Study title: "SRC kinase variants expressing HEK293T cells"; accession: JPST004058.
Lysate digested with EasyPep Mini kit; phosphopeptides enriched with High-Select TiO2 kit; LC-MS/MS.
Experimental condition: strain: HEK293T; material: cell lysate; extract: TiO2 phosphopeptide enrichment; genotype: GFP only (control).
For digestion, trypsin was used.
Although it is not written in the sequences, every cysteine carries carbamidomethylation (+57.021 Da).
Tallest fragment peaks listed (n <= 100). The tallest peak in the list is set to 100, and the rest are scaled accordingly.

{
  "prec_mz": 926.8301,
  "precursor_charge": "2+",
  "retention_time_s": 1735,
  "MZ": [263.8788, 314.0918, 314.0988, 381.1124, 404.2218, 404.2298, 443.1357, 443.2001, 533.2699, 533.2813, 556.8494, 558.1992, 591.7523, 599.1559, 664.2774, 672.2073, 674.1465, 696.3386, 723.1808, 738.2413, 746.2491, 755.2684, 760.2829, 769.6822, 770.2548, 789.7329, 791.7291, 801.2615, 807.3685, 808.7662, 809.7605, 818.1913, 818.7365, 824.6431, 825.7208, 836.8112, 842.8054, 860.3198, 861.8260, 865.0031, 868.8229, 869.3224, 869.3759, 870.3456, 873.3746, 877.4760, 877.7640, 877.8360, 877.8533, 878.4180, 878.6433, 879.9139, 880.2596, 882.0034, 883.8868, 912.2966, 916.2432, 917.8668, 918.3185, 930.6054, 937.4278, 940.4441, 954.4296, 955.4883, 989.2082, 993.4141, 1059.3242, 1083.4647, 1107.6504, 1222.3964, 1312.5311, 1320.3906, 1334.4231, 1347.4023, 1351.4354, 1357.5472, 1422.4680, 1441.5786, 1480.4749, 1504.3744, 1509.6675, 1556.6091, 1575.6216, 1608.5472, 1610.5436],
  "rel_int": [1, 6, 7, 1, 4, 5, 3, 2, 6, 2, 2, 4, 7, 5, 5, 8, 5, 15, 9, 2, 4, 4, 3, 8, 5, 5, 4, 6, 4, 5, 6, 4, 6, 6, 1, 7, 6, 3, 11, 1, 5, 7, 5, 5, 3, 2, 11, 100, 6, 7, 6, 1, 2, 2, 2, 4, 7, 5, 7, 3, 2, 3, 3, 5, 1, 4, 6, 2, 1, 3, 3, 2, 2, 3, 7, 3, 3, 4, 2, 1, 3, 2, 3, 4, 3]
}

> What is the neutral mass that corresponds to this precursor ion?
It is 1851.646 Da, since (m/z − 1.00728) × 2 gives that value.

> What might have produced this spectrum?
T(+79.97)DDENDEEEYEAWK
Confidence: 99%

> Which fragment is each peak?
877.8360 [prec-H3PO4^2] | 696.3386 [y5] | 672.2073 [b6-H3PO4] | 918.3185 [prec-NH3^2] | 314.0988 [b3-H3PO4] | 1351.4354 [b11-H3PO4] | 533.2699 [y4] | 801.2615 [b7-H3PO4] | 1059.3242 [b9-H3PO4] | 404.2298 [y3] | 1441.5786 [y11] | 807.3685 [y6-H2O] | 1608.5472 [b13-H3PO4] | 1312.5311 [y10] | 954.4296 [y7] | 1222.3964 [b10-H3PO4] | 443.1357 [b4-H3PO4] | 1422.4680 [b12-H3PO4] | 1320.3906 [b10] | 1083.4647 [y8] | 1556.6091 [y12]